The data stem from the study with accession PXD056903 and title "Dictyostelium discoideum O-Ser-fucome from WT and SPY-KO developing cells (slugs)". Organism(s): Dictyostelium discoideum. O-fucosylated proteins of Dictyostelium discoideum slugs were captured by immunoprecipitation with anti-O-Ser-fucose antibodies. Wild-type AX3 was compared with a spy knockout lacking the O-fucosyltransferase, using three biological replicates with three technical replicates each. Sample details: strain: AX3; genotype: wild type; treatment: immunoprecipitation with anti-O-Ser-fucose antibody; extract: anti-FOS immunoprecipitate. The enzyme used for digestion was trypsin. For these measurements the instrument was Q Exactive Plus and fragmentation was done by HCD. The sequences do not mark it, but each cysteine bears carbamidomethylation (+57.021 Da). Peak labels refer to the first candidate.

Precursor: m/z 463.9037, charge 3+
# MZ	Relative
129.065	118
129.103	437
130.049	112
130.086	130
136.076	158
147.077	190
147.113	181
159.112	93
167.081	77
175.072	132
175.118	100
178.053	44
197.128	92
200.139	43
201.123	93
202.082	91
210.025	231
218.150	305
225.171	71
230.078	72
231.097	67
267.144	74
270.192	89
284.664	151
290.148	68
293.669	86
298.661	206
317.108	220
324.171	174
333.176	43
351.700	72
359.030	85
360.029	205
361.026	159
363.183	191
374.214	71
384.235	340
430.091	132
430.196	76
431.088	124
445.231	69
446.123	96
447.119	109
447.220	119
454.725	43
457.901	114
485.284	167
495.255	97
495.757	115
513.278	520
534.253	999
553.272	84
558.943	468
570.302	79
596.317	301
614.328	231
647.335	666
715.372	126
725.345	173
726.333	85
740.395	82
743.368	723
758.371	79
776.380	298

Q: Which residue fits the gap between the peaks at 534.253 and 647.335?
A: The match is leucine or isoleucine (L/I): gap 113.082, residue mass 113.084.

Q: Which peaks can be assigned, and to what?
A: 147.113 is y1, 218.150 is y2, 333.176 is y3, 447.220 is y4, 534.253 is y5, 647.335 is y6, 324.171 is y6++, 776.380 is y7, 270.192 is b2, 384.235 is b3, 513.278 is b4, 614.328 is b5, 743.368 is b6, 129.103 is y1-H2O, 130.086 is y1-NH3, 200.139 is y2-H2O, 201.123 is y2-NH3, 430.196 is y4-NH3, 758.371 is y7-H2O, 596.317 is b5-H2O, 298.661 is b5-H2O++, 363.183 is b6-H2O++, 485.284 is a4, 715.372 is a6, 457.901 is precursor-H2O+++, 202.082 is int. SN, 230.078 is int. ND, 231.097 is int. ET, 317.108 is int. SND

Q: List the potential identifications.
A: RLNETEISNDAK
Assignment confidence: 0.99

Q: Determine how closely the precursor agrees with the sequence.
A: The error is -0.2 ppm, given a calculated m/z of 463.9038.

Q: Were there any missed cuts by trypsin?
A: No cut occurred after R1, so the count is 1.

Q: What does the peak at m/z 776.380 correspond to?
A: What appears at m/z 776.380 is y7, namely the last 7 residues (EISNDAK), charge 1+.

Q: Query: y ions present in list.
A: y1, y2, y3, y4, y5, y6 and y7.